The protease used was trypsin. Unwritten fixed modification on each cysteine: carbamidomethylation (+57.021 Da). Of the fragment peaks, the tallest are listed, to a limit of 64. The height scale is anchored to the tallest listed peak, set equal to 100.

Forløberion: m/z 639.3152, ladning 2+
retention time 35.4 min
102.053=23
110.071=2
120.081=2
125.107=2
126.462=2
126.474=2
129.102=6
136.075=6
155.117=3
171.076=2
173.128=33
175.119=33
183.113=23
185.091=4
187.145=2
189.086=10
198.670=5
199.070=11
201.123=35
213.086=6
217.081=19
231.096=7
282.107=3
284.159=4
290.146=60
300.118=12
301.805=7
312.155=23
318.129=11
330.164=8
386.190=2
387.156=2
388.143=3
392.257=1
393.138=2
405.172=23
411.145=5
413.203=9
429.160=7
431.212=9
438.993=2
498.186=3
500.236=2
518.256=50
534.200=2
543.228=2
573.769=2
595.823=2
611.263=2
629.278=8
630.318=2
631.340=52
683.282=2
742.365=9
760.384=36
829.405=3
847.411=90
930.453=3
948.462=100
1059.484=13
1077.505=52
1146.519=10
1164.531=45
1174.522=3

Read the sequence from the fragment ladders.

For precursor m/z 639.3152 and charge 2+: neutral mass 1276.616 Da.

The y-ion series, read from the C-terminus, with a start of 19.018 (water plus a proton):
y1 175.119: +156.101 = R
y2 290.146: +115.027 = D
y3 405.172: +115.026 = D
y4 518.256: +113.084 = L/I
y5 631.340: +113.084 = L/I
y7 847.411: +216.071 = a gap that could be D + T, or E + S
y8 948.462: +101.051 = T
y9 1077.505: +129.043 = E
y10 1164.531: +87.026 = S
Remaining mass between the last y ion and MH+: 113.09 = L/I

Take a proton (1.007) as the start and read the b series from the N-terminus:
b2 201.123: +200.116 = a gap that could be L/I + S, or T + V
b3 330.164: +129.041 = E
b4 431.212: +101.048 = T

Putting the steps together: LSET<gap 216.071>LLDDR. This is not a full sequence. Mass does not tell L from I, so L stands for either.

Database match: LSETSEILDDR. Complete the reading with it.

The gap of 216.071 is SE, calculated 216.075.
Whole peptide: calculated 1276.615 Da, measured 1276.616.

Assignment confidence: secure, 99%
Marked peaks:
175.119  y1+
290.146  y2+
405.172  y3+
518.256  y4+
631.340  y5+
847.411  y7+
948.462  y8+
1077.505  y9+
1164.531  y10+
201.123  b2+
330.164  b3+
431.212  b4+
388.143  y3-NH3+
829.405  y7-H2O+
930.453  y8-H2O+
1059.484  y9-H2O+
1146.519  y10-H2O+
573.769  y10-H2O++
183.113  b2-H2O+
312.155  b3-H2O+
413.203  b4-H2O+
500.236  b5-H2O+
629.278  b6-H2O+
742.365  b7-H2O+
173.128  a2+
171.076  int TS-H2O
189.086  int TS
199.070  int SE-H2O
213.086  int ET-H2O
217.081  int SE
231.096  int ET
300.118  int SET-H2O
318.129  int SET